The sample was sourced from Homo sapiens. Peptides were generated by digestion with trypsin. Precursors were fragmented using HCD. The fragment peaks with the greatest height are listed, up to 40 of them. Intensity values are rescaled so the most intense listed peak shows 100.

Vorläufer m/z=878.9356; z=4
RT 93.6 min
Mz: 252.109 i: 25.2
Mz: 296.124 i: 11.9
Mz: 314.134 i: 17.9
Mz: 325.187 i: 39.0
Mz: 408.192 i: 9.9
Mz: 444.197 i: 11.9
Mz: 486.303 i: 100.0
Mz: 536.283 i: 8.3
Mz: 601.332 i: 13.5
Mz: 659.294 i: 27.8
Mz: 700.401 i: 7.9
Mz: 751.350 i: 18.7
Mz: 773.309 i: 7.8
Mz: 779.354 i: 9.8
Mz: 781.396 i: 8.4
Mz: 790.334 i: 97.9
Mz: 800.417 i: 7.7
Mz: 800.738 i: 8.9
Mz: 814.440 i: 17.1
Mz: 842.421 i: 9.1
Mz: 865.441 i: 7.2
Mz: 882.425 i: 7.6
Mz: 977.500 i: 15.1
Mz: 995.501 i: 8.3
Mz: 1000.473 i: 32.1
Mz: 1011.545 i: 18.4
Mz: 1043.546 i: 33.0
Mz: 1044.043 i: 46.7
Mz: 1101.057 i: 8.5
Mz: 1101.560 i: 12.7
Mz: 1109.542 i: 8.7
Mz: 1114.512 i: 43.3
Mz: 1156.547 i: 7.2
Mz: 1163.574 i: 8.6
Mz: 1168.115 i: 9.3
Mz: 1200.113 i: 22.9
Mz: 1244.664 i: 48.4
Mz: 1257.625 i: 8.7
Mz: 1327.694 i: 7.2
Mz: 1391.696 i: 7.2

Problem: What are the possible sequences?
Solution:
* NHPFYMPLNPTDPLLAYHM(ox)PGLYNVDPTIR	99%

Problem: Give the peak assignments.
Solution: b2+ = 252.109, int. PTD-H2O = 296.124, int. PTD = 314.134, int. PLN = 325.187, int. PFY = 408.192, b7++ = 444.197, y4+ = 486.303, y5+ = 601.332, b5+ = 659.294, y6+ = 700.401, b6-NH3+ = 773.309, b6+ = 790.334, y21+++ = 800.417, y7+ = 814.440, y8+ = 977.500, b8+ = 1000.473, y18-CH4SO++ = 1011.545, y18++ = 1043.546, y18++ iso1 = 1044.043, y19++ = 1101.057, y19++ iso1 = 1101.560, b9+ = 1114.512, y21-CH4SO++ = 1168.115, y21++ = 1200.113, y11+ = 1244.664, y12-CH4SO+ = 1327.694, y12+ = 1391.696

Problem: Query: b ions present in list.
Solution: b2, b5, b6, b7, b8 and b9.

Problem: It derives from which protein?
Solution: Arginine-glutamic acid dipeptide repeats protein (RERE, Q9P2R6), residues 1271 to 1300.

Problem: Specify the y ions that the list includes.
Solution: y4, y5, y6, y7, y8, y11, y12, y18, y19 and y21.

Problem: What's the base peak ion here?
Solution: mz=486.303; ion=y4+; description=the last 4 residues (PTIR), charge 1+